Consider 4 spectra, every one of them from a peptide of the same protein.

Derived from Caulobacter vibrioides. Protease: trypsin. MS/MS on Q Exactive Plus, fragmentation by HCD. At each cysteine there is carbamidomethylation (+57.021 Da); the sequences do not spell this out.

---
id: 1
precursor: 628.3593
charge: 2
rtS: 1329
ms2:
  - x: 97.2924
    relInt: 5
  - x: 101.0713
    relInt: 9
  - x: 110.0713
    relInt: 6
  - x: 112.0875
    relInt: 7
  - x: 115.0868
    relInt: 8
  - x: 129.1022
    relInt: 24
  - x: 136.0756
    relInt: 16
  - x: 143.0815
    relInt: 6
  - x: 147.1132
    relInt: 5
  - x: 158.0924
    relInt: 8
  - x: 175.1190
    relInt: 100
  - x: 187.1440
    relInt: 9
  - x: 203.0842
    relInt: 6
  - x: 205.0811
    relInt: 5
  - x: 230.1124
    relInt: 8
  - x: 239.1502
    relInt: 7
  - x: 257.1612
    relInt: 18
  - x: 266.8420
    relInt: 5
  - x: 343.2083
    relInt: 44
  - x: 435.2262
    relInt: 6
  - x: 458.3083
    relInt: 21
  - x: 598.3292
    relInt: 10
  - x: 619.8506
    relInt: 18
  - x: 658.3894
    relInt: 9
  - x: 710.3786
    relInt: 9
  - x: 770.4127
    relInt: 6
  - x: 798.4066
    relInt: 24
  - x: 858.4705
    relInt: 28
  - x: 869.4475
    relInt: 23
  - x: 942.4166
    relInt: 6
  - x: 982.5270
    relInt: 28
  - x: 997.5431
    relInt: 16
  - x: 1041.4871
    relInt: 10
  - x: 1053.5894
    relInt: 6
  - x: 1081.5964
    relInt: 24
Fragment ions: y1 +R 175.12; y4 +ALV 458.31; y6 +AE 658.39; y8 +AE 858.47; b2 +AA 143.08; b6 598.33; b8 +AE 798.41; b9 +A 869.45; b9^2 435.23; b10 +L 982.53; b11 +V 1081.60; y1-NH3 158.09; y2-NH3 257.16; y7-NH3 770.41; y9-NH3 997.54; a2 115.09; prec-NH3^2 619.85; immonium R-NH3 112.09
Call: AAVRAEAEALVR - very high, 99%

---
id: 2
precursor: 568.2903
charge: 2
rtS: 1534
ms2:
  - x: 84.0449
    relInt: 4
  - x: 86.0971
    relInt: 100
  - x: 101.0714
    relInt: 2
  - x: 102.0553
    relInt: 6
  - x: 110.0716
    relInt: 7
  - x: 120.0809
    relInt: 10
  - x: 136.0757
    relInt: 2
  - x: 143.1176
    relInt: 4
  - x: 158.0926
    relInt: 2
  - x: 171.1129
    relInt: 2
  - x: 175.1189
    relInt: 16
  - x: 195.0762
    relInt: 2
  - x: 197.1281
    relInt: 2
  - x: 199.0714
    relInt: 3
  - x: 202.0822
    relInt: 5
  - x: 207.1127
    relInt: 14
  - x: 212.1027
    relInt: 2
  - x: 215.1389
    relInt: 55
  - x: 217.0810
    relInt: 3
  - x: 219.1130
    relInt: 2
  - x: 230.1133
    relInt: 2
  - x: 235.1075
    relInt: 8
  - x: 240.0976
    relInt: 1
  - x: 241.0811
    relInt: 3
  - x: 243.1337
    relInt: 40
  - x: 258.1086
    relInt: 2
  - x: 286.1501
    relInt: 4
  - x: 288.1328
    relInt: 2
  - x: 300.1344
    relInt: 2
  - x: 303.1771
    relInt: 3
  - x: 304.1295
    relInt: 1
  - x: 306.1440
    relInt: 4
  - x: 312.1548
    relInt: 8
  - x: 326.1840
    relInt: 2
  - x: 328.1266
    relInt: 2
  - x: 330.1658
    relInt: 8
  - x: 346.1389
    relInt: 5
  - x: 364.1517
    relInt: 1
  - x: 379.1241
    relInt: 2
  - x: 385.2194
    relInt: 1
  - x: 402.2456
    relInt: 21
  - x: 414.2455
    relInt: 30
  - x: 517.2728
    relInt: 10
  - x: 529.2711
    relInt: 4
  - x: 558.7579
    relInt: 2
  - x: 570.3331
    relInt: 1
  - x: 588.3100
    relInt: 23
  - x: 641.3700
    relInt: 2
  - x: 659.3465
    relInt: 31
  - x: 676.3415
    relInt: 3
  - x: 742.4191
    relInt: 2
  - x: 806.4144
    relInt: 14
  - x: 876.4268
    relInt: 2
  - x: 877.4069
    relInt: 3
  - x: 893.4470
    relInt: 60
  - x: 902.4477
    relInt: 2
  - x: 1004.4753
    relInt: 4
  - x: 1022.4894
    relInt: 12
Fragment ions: y1 +R 175.12; y2 +Q 303.18; y3 +V 402.25; y4 +D 517.27; y5 +A 588.31; y6 +A 659.35; y7 +F 806.41; y8 +S 893.45; y9 +E 1022.49; b2 +IE 243.13; b3 +S 330.17; y1-NH3 158.09; y2-NH3 286.15; y3-NH3 385.22; y8-NH3 876.43; y9-H2O 1004.48; b3-H2O 312.15; a2 215.14; internal-ES-H2O 199.07; internal-SF-CO 207.11; internal-ES 217.08; internal-FA 219.11; internal-SF 235.11; internal-AAD 258.11; internal-SFA-H2O 288.13; internal-SFA 306.14; internal-ESF-H2O 346.14; internal-ESF 364.15; immonium E-H2O 84.04; immonium L/I 86.10; immonium Q 101.07; immonium E 102.06; immonium F 120.08
Call: IESFAADVQR - very high, 99%

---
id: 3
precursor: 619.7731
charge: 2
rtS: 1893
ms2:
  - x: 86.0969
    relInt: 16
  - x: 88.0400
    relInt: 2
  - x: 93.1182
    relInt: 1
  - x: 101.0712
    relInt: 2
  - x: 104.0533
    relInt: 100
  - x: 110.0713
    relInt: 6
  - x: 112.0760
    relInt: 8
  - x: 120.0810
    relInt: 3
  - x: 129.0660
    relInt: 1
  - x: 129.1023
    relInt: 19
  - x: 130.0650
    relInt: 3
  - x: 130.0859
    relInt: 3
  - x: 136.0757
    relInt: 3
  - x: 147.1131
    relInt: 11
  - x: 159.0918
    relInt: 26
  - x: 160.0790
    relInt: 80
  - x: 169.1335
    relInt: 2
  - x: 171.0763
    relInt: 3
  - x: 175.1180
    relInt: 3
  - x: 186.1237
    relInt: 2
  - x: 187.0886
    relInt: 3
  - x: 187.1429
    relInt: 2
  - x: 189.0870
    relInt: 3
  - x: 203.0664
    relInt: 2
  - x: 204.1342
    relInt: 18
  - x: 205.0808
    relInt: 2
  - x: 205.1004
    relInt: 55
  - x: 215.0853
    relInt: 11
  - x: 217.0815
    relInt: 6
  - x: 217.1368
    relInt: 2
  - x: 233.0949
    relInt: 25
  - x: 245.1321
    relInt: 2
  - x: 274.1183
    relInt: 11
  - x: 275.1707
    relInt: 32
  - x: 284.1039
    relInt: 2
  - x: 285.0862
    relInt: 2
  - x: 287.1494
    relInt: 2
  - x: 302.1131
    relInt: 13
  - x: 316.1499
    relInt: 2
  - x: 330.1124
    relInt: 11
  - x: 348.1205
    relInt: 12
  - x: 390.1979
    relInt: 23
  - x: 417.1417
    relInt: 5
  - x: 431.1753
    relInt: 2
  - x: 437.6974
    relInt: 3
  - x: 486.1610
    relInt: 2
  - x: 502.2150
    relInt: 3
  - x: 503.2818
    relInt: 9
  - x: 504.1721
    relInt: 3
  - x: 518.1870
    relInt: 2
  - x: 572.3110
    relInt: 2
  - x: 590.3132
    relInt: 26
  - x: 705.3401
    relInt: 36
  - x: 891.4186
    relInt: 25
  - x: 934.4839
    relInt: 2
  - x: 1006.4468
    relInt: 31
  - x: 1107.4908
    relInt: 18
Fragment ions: y1 +K 147.11; y2 +G 204.13; y3 +A 275.17; y4 +D 390.20; y5 +L 503.28; y6 +S 590.31; y7 +D 705.34; y8 +W 891.42; y9 +D 1006.45; y10 +T 1107.49; b2 +MT 233.09; b3 +D 348.12; y1-H2O 129.10; y1-NH3 130.09; y2-H2O 186.12; y6-NH3^2 287.15; y8-NH3^2 437.70; b2-H2O 215.09; b3-H2O 330.11; a2 205.10; internal-AG-CO 101.07; internal-AG 129.07; internal-TD-CO 189.09; internal-DS 203.07; internal-TD 217.08; internal-DW-CO 274.12; internal-DW 302.11; internal-DSL 316.15; internal-DWD 417.14; internal-DSLD 431.18; internal-DWDS 504.17; internal-TDWD 518.19; immonium L/I 86.10; immonium D 88.04; immonium M 104.05; immonium W 159.09
Call: MTDWDSLDAGK - very high, 99%

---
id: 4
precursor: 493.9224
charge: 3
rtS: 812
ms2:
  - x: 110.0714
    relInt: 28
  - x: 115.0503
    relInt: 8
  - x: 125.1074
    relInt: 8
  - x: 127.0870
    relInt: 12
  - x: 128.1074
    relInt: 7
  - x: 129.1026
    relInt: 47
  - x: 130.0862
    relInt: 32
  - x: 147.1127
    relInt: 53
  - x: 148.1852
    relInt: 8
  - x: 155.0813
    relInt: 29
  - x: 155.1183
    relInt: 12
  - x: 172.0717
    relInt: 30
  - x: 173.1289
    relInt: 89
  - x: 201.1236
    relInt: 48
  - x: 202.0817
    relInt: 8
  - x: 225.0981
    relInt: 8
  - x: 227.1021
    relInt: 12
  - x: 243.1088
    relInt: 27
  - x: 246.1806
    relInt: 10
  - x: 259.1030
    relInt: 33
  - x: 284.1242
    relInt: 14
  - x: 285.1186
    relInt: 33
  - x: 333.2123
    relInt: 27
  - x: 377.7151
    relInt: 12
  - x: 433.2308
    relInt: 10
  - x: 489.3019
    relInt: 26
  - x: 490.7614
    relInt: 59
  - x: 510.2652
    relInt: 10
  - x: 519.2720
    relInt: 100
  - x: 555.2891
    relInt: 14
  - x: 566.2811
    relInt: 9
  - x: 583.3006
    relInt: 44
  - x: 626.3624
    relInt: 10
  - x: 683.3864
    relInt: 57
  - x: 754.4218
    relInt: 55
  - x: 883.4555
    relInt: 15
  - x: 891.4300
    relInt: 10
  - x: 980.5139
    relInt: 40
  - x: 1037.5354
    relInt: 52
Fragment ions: y1 +K 147.11; y2 +V 246.18; y3 +S 333.21; y5 +GV 489.30; y6 +H 626.36; y7 +G 683.39; y8 +A 754.42; y8^2 377.72; y9 +E 883.46; y10 +P 980.51; y10^2 490.76; y11 +G 1037.54; y11^2 519.27; y13^2 +GA 583.30; b2 +LS 201.12; y1-H2O 129.10; y1-NH3 130.09; y9-H2O^2 433.23; y11-H2O^2 510.27; a2 173.13; internal-GP-CO 127.09; internal-GP 155.08; internal-NG 172.07; internal-SN 202.08; internal-PE 227.10; internal-NGA 243.11; internal-SNG 259.10; internal-GPE 284.12; immonium H 110.07
Call: LSNGAGPEAGHGVSVK - very high, 99%

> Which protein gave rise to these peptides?
Bifunctional protein PutA (putA, A0A0H3C5Q1).

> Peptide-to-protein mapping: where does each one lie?
MTDWDSLDAGK (1-11), AAVRAEAEALVR (34-45), LSNGAGPEAGHGVSVK (222-237), IESFAADVQR (954-963).

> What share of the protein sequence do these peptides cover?
They cover 49 of 1029 residues (5%).